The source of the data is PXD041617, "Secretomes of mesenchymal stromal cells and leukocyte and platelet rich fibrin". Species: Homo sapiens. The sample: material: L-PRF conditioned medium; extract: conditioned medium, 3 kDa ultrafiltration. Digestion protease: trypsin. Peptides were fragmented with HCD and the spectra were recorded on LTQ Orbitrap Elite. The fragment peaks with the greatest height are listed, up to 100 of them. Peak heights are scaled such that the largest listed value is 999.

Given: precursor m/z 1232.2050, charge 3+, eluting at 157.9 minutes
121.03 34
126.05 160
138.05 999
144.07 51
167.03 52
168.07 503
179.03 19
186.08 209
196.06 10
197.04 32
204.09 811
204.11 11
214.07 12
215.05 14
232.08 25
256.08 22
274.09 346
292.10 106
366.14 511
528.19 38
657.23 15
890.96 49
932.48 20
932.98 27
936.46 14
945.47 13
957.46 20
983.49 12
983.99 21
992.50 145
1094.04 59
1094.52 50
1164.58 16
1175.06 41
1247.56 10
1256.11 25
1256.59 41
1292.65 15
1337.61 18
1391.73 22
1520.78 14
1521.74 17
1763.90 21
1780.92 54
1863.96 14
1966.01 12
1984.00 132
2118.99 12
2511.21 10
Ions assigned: 1164.58: b10; 1292.65: b11 +Q; 1391.73: b12 +V; 1520.78: b13 +E; 138.05: HexNAc fragment oxonium; 144.07: HexNAc fragment oxonium; 168.07: HexNAc-2H2O oxonium; 186.08: HexNAc-H2O oxonium; 204.09: HexNAc oxonium; 274.09: NeuAc-H2O oxonium; 292.10: NeuAc oxonium; 366.14: HexHexNAc oxonium; 528.19: Hex2HexNAc oxonium; 657.23: HexHexNAcNeuAc oxonium; 890.96: Y0^2; 992.50: Y1^2; 1094.04: Y2^2; 1175.06: Y3^2; 1256.11: Y4^2; 1780.92: Y0; 1984.00: Y1; 2511.21: Y4
Match: DLQSLEDILHQVEN(HexNAc4Hex5NeuAc1)K
Probability correct: 90%
Also possible: none found
Mods: an N-glycan of composition HexNAc4Hex5NeuAc1 on N14 | Theoretical neutral mass: 3693.5773 Da | Mass error: +4.3 ppm | Matched intensity: 85% | Bonds covered: 4 of 14 | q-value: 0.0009 | From protein: Fibrinogen gamma chain (FGG, P02679) | Position in protein: 65-79 | Species: Homo sapiens | Observed mass: 3693.593 Da | Stretches of unproven order: D1-H10, N14-K15